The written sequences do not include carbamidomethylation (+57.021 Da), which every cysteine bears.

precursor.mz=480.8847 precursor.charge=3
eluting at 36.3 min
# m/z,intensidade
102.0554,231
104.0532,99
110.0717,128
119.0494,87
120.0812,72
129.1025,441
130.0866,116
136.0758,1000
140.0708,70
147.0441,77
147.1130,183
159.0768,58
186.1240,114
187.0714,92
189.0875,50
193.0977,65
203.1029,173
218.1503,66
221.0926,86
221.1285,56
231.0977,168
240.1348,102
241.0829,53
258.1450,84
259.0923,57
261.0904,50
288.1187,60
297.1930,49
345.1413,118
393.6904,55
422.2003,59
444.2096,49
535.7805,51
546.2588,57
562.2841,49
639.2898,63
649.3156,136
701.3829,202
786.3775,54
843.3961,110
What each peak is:
y1 +K 147.1130
y2 +A 218.1503
y5 +TEN 562.2841
y6 +S 649.3156
y7 +H 786.3775
y7++ 393.6904
y8 +G 843.3961
y8++ 422.2003
y10++ +TF 546.2588
y12++ +GE 639.2898
b2 +YG 221.0926
y1-H2O 129.1025
y1-NH3 130.0866
y4-NH3 444.2096
a2 193.0977
int GE-CO 159.0768
int GE 187.0714
int ST 189.0875
int ET-CO 203.1029
int ET 231.0977
int GET 288.1187
int TEN 345.1413
immonium E 102.0554
immonium H 110.0717
immonium F 120.0812
immonium Y 136.0758
Suggested sequence: YGETFGHSTENAK (firm, 99%)
Modified residues: none
Elemental formula: C62H89N17O23
Share of listed intensity explained: 76%
Protein match: Ciliary microtubule inner protein 2A-C-like domain-containing protein (DPMN_148280, A0A9D4FAJ7)
Residues whose order the peaks leave open: T4-F5, T9-N11

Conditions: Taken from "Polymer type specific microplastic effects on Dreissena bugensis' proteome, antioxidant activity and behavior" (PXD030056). Species: Dreissena rostriformis bugensis. Proteolysis was carried out with trypsin. Measured on Q Exactive HF-X.